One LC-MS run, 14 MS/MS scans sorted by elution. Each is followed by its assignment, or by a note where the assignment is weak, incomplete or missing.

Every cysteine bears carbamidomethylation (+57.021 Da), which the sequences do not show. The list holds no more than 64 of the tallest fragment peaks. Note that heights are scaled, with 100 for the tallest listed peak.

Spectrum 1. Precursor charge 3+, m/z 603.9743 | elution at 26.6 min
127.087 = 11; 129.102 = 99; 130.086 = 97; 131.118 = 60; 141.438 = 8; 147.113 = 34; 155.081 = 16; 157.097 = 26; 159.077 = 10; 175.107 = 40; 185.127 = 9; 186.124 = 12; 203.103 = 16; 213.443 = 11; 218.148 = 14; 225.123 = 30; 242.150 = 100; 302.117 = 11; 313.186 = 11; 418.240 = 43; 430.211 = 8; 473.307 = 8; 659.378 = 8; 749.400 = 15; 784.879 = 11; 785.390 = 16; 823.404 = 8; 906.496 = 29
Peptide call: IQAPEGEGREIPDAATR (low)
Precursor neutral mass: 1808.901 Da
Explained peaks: {"418.240": "y4", "784.879": "y15²⁺", "242.150": "b2", "313.186": "b3", "225.123": "b2-NH3"}

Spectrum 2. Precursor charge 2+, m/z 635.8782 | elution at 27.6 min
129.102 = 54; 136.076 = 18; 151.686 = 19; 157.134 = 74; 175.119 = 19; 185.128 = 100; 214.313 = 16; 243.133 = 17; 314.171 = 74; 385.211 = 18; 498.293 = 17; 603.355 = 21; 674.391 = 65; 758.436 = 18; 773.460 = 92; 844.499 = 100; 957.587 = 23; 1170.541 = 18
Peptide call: ALELAVATAQKR (very high)
Modifications: none | Error: +1.1 ppm | Share of listed intensity explained: 79% | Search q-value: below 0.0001 | Precursor neutral mass: 1269.742 Da
Explained peaks: {"175.119": "y1", "603.355": "y5", "674.391": "y6", "773.460": "y7", "844.499": "y8", "957.587": "y9", "185.128": "b2", "314.171": "b3", "498.293": "b5", "157.134": "a2", "243.133": "LE internal"}

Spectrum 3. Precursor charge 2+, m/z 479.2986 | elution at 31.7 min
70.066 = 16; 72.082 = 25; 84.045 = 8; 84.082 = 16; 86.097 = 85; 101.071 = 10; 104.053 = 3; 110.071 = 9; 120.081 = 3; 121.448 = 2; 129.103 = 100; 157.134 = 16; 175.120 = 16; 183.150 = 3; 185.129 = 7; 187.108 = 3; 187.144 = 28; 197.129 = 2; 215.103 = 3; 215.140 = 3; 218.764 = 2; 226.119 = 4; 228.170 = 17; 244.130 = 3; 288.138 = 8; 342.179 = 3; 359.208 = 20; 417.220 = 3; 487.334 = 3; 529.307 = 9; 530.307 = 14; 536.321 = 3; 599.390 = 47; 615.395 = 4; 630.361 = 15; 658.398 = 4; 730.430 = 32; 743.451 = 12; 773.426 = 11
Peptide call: VKMPITIR (high)
Modifications: none | Error: -1.5 ppm | Share of listed intensity explained: 54% | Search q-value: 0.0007 | Protein: Alpha-ketoacid dehydrogenase subunit beta (NMQ05_09280, A0ACD4B147) | Precursor neutral mass: 956.583 Da
Explained peaks: {"175.120": "y1", "599.390": "y5", "730.430": "y6", "228.170": "b2", "359.208": "b3", "187.144": "IT-CO internal", "197.129": "IT-H2O internal", "215.140": "IT internal", "70.066": "imm(P)", "72.082": "imm(V)", "84.082": "imm(K-NH3)", "86.097": "imm(L/I)", "104.053": "imm(M)"}

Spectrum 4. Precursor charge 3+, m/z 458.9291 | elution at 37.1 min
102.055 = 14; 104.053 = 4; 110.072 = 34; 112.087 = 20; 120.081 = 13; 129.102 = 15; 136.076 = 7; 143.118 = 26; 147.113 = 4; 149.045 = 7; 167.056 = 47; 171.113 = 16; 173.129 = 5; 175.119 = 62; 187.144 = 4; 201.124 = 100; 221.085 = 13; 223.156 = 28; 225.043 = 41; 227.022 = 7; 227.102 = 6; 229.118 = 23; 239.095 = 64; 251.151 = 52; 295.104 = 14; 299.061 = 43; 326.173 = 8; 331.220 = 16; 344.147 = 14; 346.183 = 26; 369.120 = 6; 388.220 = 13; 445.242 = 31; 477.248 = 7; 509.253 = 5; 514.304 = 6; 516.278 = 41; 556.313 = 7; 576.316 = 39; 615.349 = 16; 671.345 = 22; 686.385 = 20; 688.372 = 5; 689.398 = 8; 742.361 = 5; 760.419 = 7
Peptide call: HIPEVIAVAGGPSK (very high)
Modifications: none | Error: -0.9 ppm | Share of listed intensity explained: 34% | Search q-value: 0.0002 | Precursor neutral mass: 1373.765 Da
Explained peaks: {"147.113": "y1", "388.220": "y4", "445.242": "y5", "516.278": "y6", "615.349": "y7", "686.385": "y8", "251.151": "b2", "477.248": "b4", "576.316": "b5", "689.398": "b6", "129.102": "y1-H2O", "223.156": "a2", "326.173": "PEV internal", "102.055": "imm(E)", "110.072": "imm(H)"}

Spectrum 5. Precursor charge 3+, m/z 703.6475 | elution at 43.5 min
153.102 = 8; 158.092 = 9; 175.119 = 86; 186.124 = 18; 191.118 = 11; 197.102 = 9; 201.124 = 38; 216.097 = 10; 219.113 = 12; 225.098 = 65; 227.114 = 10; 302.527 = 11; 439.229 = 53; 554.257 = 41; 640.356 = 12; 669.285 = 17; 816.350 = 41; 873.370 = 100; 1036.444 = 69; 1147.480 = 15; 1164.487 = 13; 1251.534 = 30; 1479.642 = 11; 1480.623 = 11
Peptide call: HSGYGKDLSQYGFDDYTR (very high)
Modifications: none | Error: -1.4 ppm | Share of listed intensity explained: 89% | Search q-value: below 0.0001 | Precursor neutral mass: 2107.921 Da
Explained peaks: {"175.119": "y1", "439.229": "y3", "554.257": "y4", "669.285": "y5", "816.350": "y6", "873.370": "y7", "1036.444": "y8", "1164.487": "y9", "1251.534": "y10", "1479.642": "y12", "225.098": "b2", "158.092": "y1-NH3", "1147.480": "y9-NH3", "197.102": "a2", "186.124": "GK internal", "201.124": "LS internal", "216.097": "SQ internal"}

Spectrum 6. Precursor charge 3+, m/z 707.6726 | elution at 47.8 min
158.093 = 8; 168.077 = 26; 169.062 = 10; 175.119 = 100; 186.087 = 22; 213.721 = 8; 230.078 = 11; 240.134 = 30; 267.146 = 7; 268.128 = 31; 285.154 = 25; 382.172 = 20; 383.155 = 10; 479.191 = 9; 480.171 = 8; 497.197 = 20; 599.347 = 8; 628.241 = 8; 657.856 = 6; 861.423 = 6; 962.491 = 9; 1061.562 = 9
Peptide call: QGVDNMYESDQVRPVLDR (high)
Modifications: none | Error: +0.1 ppm | Share of listed intensity explained: 80% | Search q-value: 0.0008 | Precursor neutral mass: 2119.996 Da
Explained peaks: {"175.119": "y1", "599.347": "y5", "861.423": "y14²⁺", "186.087": "b2", "285.154": "b3", "168.077": "b2-H2O", "169.062": "b2-NH3", "267.146": "b3-H2O", "268.128": "b3-NH3", "382.172": "b4-H2O", "383.155": "b4-NH3", "497.197": "b5-NH3", "628.241": "b6-NH3", "158.093": "a2", "230.078": "DN internal"}

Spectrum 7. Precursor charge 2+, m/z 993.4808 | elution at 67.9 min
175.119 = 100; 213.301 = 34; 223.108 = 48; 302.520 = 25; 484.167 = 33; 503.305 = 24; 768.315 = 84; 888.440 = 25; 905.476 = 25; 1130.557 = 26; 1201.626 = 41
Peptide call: [Gln->pyro-Glu]-QNEEANVALETATEATRR (high)
Modifications: cyclisation to pyroglutamate on the N-terminus | Error: +1.0 ppm | Share of listed intensity explained: 66% | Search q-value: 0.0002 | Protein: Uncharacterized protein (NMQ05_11275, A0ACD4B225) | Precursor neutral mass: 1984.947 Da
Explained peaks: {"175.119": "y1", "503.305": "y4", "905.476": "y8", "484.167": "b4", "768.315": "b7", "1201.626": "y11-NH3"}

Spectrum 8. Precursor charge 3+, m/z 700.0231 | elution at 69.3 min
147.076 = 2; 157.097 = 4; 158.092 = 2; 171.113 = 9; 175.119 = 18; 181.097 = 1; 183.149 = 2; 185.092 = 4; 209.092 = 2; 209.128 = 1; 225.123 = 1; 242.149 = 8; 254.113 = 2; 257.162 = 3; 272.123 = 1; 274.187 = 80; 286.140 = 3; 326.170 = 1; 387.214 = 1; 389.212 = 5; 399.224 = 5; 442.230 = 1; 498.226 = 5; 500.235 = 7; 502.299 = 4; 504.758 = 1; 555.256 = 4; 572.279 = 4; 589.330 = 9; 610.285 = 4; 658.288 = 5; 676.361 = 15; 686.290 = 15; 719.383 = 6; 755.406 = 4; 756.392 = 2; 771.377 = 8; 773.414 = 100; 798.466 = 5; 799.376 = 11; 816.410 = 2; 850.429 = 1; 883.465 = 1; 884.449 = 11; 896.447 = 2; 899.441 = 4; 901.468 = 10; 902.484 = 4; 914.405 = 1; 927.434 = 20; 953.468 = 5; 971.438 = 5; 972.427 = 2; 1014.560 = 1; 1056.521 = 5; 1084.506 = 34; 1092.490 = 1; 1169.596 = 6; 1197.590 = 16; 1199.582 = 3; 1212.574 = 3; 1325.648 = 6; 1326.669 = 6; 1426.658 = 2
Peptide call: IGLDPREDGMIQPSSIDVR (very high)
Modifications: none | Error: -2.4 ppm | Share of listed intensity explained: 78% | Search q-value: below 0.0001 | Precursor neutral mass: 2097.047 Da
Explained peaks: {"175.119": "y1", "274.187": "y2", "389.212": "y3", "502.299": "y4", "589.330": "y5", "676.361": "y6", "773.414": "y7", "387.214": "y7²⁺", "901.468": "y8", "1014.560": "y9", "850.429": "y15²⁺", "171.113": "b2", "399.224": "b4", "896.447": "b8", "953.468": "b9", "1084.506": "b10", "1197.590": "b11", "1325.648": "b12", "158.092": "y1-NH3", "257.162": "y2-NH3", "755.406": "y7-H2O", "756.392": "y7-NH3", "883.465": "y8-H2O", "884.449": "y8-NH3", "442.230": "y8-H2O²⁺", "1169.596": "a11", "157.097": "PS-CO internal", "185.092": "PS internal", "242.149": "IQ internal", "254.113": "PSS-H2O internal", "272.123": "PSS internal", "286.140": "GLD internal", "326.170": "LDP internal", "498.226": "DPRE internal", "500.235": "PSSID internal", "686.290": "PREDGM internal"}

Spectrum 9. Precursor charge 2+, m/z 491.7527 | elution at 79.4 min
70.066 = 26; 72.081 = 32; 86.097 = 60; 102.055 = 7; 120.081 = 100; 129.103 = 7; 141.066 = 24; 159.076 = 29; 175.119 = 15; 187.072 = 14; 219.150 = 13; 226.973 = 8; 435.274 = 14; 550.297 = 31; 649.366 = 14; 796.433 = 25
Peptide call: GEFVDLFR (very high)
Modifications: none | Error: -1.2 ppm | Share of listed intensity explained: 81% | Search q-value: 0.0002 | Protein: UvrABC system protein A (uvrA, A0AAJ5VDV8) | Precursor neutral mass: 981.491 Da
Explained peaks: {"175.119": "y1", "435.274": "y3", "550.297": "y4", "649.366": "y5", "796.433": "y6", "187.072": "b2", "159.076": "a2", "72.081": "imm(V)", "86.097": "imm(L/I)", "102.055": "imm(E)", "120.081": "imm(F)"}

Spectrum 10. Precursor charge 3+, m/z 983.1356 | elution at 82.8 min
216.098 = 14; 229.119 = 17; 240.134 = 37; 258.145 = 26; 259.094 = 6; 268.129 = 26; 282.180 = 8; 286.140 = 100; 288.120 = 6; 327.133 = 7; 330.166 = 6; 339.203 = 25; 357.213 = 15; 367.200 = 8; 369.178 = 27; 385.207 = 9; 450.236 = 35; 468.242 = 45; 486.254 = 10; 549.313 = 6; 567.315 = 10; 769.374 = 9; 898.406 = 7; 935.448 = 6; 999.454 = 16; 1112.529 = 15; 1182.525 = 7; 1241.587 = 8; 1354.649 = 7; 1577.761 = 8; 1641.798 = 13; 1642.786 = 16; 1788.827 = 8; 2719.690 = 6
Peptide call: EGVVTVEESQTFGTELELTEGM[Oxidation]RFDK (high)
Modifications: oxidation on M22 | Error: +1.5 ppm | Share of listed intensity explained: 67% | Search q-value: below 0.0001 | Precursor neutral mass: 2946.385 Da
Explained peaks: {"769.374": "y6", "898.406": "y7", "999.454": "y8", "1112.529": "y9", "1241.587": "y10", "1354.649": "y11", "1641.798": "y14", "1788.827": "y15", "286.140": "b3", "385.207": "b4", "486.254": "b5", "268.129": "b3-H2O", "367.200": "b4-H2O", "468.242": "b5-H2O", "567.315": "b6-H2O", "258.145": "a3", "357.213": "a4", "216.098": "SQ internal", "229.119": "VE internal", "259.094": "EE internal", "288.120": "GTE internal", "330.166": "TVE internal"}

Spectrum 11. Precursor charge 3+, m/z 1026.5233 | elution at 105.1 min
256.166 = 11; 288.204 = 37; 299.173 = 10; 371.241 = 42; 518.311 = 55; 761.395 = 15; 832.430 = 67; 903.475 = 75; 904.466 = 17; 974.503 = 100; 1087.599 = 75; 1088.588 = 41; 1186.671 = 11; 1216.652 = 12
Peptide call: ALAWYVLDRGADTDDSAAVIAAAQDFPVR (high)
Modifications: none | Error: +7.4 ppm | Share of listed intensity explained: 89% | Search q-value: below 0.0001 | Precursor neutral mass: 3076.548 Da
Explained peaks: {"371.241": "y3", "518.311": "y4", "761.395": "y6", "832.430": "y7", "903.475": "y8", "974.503": "y9", "1087.599": "y10", "1186.671": "y11", "256.166": "b3", "1088.588": "b9", "1216.652": "b11"}

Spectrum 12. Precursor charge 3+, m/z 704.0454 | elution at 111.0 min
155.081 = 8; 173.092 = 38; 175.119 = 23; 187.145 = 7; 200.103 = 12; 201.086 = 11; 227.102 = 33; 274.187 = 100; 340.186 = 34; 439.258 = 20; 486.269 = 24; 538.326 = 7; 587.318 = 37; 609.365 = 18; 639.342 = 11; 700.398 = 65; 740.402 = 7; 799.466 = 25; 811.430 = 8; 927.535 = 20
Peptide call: AEPELVVAMATAQVLTPDVR (high)
Modifications: none | Error: +0.2 ppm | Share of listed intensity explained: 94% | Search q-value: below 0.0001 | Protein: Uncharacterized protein (F6W70_00950, A0AAD3X2V0) | Precursor neutral mass: 2109.114 Da
Explained peaks: {"175.119": "y1", "274.187": "y2", "486.269": "y4", "587.318": "y5", "700.398": "y6", "799.466": "y7", "927.535": "y8", "201.086": "b2", "639.342": "b6", "173.092": "a2", "200.103": "AQ internal", "227.102": "EP internal", "340.186": "PEL internal", "439.258": "PELV internal", "538.326": "PELVV internal", "609.365": "PELVVA internal"}

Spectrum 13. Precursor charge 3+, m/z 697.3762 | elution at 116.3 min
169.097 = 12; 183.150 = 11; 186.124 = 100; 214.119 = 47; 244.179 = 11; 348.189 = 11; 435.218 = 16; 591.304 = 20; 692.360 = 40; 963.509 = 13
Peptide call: NVTADFPLGVLTAVTGVSGSGK (high)
Modifications: none | Error: +0.6 ppm | Share of listed intensity explained: 88% | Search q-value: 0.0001 | Precursor neutral mass: 2089.107 Da
Explained peaks: {"348.189": "y4", "435.218": "y5", "591.304": "y7", "692.360": "y8", "963.509": "y11", "214.119": "b2", "186.124": "a2"}

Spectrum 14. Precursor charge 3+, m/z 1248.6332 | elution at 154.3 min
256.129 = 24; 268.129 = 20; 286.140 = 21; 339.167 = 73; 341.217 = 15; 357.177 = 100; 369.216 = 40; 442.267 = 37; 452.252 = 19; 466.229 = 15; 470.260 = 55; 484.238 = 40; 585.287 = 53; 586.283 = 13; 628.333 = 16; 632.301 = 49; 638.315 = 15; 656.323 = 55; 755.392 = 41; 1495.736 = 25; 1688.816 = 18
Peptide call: TPSAIDAVADEWVDTIAVLAPTLGTYIGRDEVNDR (low)
Precursor neutral mass: 3742.878 Da
Explained peaks: {"632.301": "y5", "286.140": "b3", "357.177": "b4", "470.260": "b5", "585.287": "b6", "656.323": "b7", "755.392": "b8", "1688.816": "y15-NH3", "268.129": "b3-H2O", "339.167": "b4-H2O", "452.252": "b5-H2O", "638.315": "b7-H2O", "442.267": "a5", "628.333": "a7", "256.129": "PSA internal", "369.216": "PSAI internal", "484.238": "PSAID internal"}

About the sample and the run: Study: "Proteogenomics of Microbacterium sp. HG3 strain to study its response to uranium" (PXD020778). Source organism: Microbacterium sp. Conditions of this sample: strain: HG3. Cleaved with trypsin. Spectra from Q Exactive HF.